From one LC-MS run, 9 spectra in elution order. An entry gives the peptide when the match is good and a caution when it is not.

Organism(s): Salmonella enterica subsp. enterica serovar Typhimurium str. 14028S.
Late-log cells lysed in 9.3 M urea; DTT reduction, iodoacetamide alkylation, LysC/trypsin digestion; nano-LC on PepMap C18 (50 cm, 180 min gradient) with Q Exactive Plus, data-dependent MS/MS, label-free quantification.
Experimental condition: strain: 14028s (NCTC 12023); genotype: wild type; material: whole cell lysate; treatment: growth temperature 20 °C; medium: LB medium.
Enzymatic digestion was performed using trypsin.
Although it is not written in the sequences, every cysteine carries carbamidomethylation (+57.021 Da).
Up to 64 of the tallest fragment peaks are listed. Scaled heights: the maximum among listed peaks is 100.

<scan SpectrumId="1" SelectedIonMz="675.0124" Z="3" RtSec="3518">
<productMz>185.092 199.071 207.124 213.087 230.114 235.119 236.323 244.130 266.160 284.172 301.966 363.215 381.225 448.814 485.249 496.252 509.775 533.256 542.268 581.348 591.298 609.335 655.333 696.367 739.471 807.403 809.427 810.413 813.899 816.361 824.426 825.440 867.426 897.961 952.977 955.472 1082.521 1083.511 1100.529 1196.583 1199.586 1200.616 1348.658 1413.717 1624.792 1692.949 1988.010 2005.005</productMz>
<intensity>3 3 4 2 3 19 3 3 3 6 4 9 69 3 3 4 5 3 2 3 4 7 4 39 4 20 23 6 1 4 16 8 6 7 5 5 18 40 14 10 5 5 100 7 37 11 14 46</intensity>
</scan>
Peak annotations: 284.172 y(2) +HK, 381.225 y(3) +P, 496.252 y(4) +D, 609.335 y(5) +L, 696.367 y(6) +S, 824.426 y(7) +Q, 1196.583 y(11), 230.114 b(2) +QT, 1100.529 b(10), 266.160 y(2)-18, 363.215 y(3)-18, 807.403 y(7)-17, 213.087 b(2)-17, 581.348 b(5)-17, 809.427 b(7)-18, 810.413 b(7)-17, 867.426 b(8)-17, 1082.521 b(10)-18, 1083.511 b(10)-17, 591.298 b(11)-18^2, 655.333 b(12)-18^2, 1624.792 b(15)-18, 207.124 internal PH-28, 235.119 internal PH, 485.249 internal VRNN[+0.9840]
Possible peptides:
1. QTLVRNN[+0.9840]GSEVQSLDPHK - 0.80
2. QTLVRN[+0.9840]NGSEVQSLDPHK - 0.10

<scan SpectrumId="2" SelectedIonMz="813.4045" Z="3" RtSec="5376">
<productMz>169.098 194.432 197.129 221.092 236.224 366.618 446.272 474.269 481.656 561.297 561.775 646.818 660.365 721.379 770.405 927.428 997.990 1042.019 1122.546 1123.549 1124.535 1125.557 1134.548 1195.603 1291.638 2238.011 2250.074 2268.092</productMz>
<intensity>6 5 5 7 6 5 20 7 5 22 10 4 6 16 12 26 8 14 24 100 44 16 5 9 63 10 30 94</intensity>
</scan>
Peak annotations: 446.272 y(4), 561.297 y(5) +N[+0.9840], 660.365 y(6) +V, 997.990 y(17)^2, 2268.092 y(20) +GES, 1134.548 y(20)^2, 770.405 b(8), 2250.074 y(20)-18, 1125.557 y(20)-18^2, 1123.549 b(21)-18^2
Possible peptides:
1. AVGESVARPLEYYDNNVN[+0.9840]GTLR - 0.90

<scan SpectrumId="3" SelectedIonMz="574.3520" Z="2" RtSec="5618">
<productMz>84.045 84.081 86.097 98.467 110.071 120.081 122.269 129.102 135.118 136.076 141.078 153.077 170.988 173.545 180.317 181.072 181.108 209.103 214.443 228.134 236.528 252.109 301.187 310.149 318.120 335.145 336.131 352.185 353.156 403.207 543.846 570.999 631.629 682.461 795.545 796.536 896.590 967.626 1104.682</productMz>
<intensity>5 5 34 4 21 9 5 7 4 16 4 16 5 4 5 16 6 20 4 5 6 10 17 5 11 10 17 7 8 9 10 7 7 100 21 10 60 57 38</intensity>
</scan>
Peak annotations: 682.461 y(6), 795.545 y(7) +L, 896.590 y(8) +T, 967.626 y(9) +A, 181.072 b(1) +[+43.0058]-H, 252.109 b(2) +A, 353.156 b(3) +T, 335.145 b(3)-18, 153.077 a(1), 86.097 imm L/I, 110.071 imm H
Possible peptides:
1. [+43.0058]-HATLPVLVVR - 0.40

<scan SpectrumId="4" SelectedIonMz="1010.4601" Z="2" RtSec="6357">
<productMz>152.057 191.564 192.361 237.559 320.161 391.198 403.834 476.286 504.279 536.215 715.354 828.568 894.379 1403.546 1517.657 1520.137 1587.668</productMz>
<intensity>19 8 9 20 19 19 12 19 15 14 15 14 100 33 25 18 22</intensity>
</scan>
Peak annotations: 536.215 y(5), 894.379 y(8) +PNF, 1403.546 y(13), 1587.668 y(15) +AL, 320.161 b(3) +YGV, 504.279 b(5) +IA, 476.286 a(5)
Possible peptides:
1. YGVIALGDSSYPNFCN[+0.9840]GGK - 0.80

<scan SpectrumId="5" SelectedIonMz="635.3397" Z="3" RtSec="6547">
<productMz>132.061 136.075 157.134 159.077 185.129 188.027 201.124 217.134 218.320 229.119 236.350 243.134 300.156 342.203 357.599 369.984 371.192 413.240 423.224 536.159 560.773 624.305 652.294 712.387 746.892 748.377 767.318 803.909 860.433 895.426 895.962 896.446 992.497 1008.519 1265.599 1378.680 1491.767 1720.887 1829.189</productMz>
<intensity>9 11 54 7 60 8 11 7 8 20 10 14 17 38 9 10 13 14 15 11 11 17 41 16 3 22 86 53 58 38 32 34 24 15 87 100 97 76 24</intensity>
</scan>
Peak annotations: 423.224 y(3) +FEK, 652.294 y(6) +GGD, 767.318 y(7) +N[+0.9840], 895.426 y(8) +K, 1265.599 y(11) +EQI, 1378.680 y(12) +L, 1491.767 y(13) +L, 803.909 y(14)^2 +D, 895.962 y(16)^2 +AL, 185.129 b(2) +LA, 413.240 b(4) +LD, 624.305 y(11)-18^2, 157.134 a(2), 201.124 internal LD-28, 229.119 internal LD, 243.134 internal LE, 300.156 internal ALD, 342.203 internal LDL, 371.192 internal LEQ
Possible peptides:
1. LALDLLEQIKN[+0.9840]GGDFEK - 0.99

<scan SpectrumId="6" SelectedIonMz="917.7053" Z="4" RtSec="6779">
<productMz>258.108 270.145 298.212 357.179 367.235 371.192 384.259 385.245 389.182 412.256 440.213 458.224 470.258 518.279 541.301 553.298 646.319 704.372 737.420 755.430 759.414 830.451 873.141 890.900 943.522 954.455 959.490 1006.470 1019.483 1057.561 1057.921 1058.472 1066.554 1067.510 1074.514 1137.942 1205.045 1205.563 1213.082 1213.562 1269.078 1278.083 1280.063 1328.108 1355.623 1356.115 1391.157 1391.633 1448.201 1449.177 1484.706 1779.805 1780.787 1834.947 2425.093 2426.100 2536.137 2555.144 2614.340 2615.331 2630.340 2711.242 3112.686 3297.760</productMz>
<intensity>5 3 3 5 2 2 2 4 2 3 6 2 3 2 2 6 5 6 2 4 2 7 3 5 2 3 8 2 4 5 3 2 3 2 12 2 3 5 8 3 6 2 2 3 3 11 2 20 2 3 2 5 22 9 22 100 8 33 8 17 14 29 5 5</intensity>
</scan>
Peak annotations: 518.279 y(4), 759.414 y(6) +QL, 830.451 y(7) +A, 959.490 y(8) +E, 1074.514 y(9) +N[+0.9840], 1205.563 y(10) +M, 1780.787 y(15), 890.900 y(15)^2, 1019.483 y(17)^2 +EK, 2426.100 y(20) +PYQ, 1213.562 y(20)^2, 2555.144 y(21) +E, 1278.083 y(21)^2, 2711.242 y(23) +GV, 1356.115 y(23)^2, 1391.633 y(24)^2 +A, 1448.201 y(25)^2 +I, 1205.045 y(20)-17^2, 1269.078 y(21)-18^2, 258.108 b(3)-18, 371.192 b(4)-18, 458.224 b(5)-18, 755.430 b(8)-18, 298.212 internal ILA, 357.179 internal AGVE, 385.245 internal SILA, 389.182 internal PYQ, 646.319 internal PYQEK
Possible peptides:
1. TSSLSILAIAGVEPYQEKPGEEYMN[+0.9840]EAQLSHFK - 0.90

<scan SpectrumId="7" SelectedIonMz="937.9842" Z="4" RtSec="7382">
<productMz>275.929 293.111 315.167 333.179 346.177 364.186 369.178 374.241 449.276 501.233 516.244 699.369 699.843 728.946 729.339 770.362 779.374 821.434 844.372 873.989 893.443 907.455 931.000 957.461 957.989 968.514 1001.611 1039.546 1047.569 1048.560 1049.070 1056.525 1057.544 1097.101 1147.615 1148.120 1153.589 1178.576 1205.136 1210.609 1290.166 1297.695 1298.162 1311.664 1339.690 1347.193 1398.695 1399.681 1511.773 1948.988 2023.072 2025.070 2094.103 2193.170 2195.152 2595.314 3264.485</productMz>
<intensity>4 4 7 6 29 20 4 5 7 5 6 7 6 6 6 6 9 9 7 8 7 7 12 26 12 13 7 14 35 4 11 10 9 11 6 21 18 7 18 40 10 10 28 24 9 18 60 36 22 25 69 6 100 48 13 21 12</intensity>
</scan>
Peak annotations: 374.241 y(3) +QVK, 1001.611 y(9), 728.946 y(13)^2, 2023.072 y(18), 2094.103 y(19) +A, 1047.569 y(19)^2, 2193.170 y(20) +V, 1097.101 y(20)^2, 1147.615 y(21)^2 +T, 1297.695 y(24)^2 +DAN, 1347.193 y(25)^2 +V, 729.339 b(7), 844.372 b(8) +D, 957.461 b(9) +L, 1056.525 b(10) +V, 315.167 internal NTV
Possible peptides:
1. VAN[+0.9840]DQSIDLVVDANTVAYNSSDVKDITADVLKQVK - 0.70
2. VANDQ[+0.9840]SIDLVVDANTVAYNSSDVKDITADVLKQVK - 0.15

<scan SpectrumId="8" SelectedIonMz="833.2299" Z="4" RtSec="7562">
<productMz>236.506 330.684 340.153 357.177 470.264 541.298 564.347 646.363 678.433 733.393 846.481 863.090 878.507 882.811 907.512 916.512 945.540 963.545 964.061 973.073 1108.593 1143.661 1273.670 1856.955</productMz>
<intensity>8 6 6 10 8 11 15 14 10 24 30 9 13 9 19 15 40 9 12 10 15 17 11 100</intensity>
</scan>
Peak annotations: 646.363 y(6), 733.393 y(7) +S, 846.481 y(8) +L, 945.540 y(9) +V, 564.347 b(5), 916.512 b(17)^2, 973.073 b(18)^2 +I, 1143.661 b(22)^2, 907.512 b(17)-18^2, 964.061 b(18)-18^2
Possible peptides:
1. TVLHLIPSGILREN[+0.9840]VTSIIGNGVVLSPSALMK - 0.45
2. TVLHLIPSGILRENVTSIIGN[+0.9840]GVVLSPSALMK - 0.25

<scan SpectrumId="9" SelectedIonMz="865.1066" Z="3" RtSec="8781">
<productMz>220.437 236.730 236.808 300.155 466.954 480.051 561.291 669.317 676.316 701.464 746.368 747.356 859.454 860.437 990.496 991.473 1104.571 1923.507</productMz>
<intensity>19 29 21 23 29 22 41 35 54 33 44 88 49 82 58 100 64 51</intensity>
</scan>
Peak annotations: 561.291 y(5), 676.316 y(6) +N[+0.9840], 747.356 y(7) +A, 860.437 y(8) +I, 991.473 y(9) +M, 1104.571 y(10) +L, 300.155 internal DIA
Possible peptides:
1. LDIATGETIEFAEVLMIAN[+0.9840]GEEVK - 0.90